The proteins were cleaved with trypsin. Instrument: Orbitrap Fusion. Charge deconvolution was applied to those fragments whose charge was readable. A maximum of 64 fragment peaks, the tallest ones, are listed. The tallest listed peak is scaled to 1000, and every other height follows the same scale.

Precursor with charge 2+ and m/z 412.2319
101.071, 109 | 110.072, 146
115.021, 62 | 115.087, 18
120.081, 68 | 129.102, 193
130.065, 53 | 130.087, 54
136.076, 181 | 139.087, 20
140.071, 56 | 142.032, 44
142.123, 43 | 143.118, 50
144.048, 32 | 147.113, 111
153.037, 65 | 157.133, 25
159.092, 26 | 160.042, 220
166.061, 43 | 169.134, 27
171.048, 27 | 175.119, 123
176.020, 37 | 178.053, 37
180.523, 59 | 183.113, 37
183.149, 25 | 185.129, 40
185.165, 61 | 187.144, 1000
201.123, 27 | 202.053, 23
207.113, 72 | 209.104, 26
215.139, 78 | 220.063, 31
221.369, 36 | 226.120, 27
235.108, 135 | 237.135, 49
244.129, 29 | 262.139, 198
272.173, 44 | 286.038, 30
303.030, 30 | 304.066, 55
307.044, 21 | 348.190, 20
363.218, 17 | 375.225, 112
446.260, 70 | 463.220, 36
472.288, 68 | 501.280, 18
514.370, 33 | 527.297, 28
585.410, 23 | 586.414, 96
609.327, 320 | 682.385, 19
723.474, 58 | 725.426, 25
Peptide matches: {"TIYALDK": "high, 98%"}
Modifications: none; Chemical formula: C38H62N8O12; Precursor mass error: +0.6 ppm; Intensity explained: 54%; Bonds covered: 5 of 6; Order not fixed by the main ion series: T1-I2
Ions assigned:
101.071, 109 ? | 110.072, 146 ?
115.021, 62 ? | 115.087, 18 ?
120.081, 68 ? | 129.102, 193 y1-H2O
130.065, 53 ? | 130.087, 54 y1-NH3
136.076, 181 immonium Y | 139.087, 20 ?
140.071, 56 ? | 142.032, 44 ?
142.123, 43 ? | 143.118, 50 ?
144.048, 32 ? | 147.113, 111 y1
153.037, 65 ? | 157.133, 25 int AL-CO
159.092, 26 ? | 160.042, 220 ?
166.061, 43 ? | 169.134, 27 ?
171.048, 27 ? | 175.119, 123 ?
176.020, 37 ? | 178.053, 37 ?
180.523, 59 ? | 183.113, 37 ?
183.149, 25 ? | 185.129, 40 int AL
185.165, 61 ? | 187.144, 1000 a2
201.123, 27 ? | 202.053, 23 ?
207.113, 72 int YA-CO | 209.104, 26 ?
215.139, 78 b2 | 220.063, 31 ?
221.369, 36 ? | 226.120, 27 ?
235.108, 135 int YA | 237.135, 49 ?
244.129, 29 y2-H2O | 262.139, 198 y2
272.173, 44 ? | 286.038, 30 ?
303.030, 30 ? | 304.066, 55 ?
307.044, 21 ? | 348.190, 20 int IYA
363.218, 17 ? | 375.225, 112 y3
446.260, 70 y4 | 463.220, 36 int YALD
472.288, 68 ? | 501.280, 18 ?
514.370, 33 ? | 527.297, 28 ?
585.410, 23 ? | 586.414, 96 ?
609.327, 320 y5 | 682.385, 19 ?
723.474, 58 ? | 725.426, 25 ?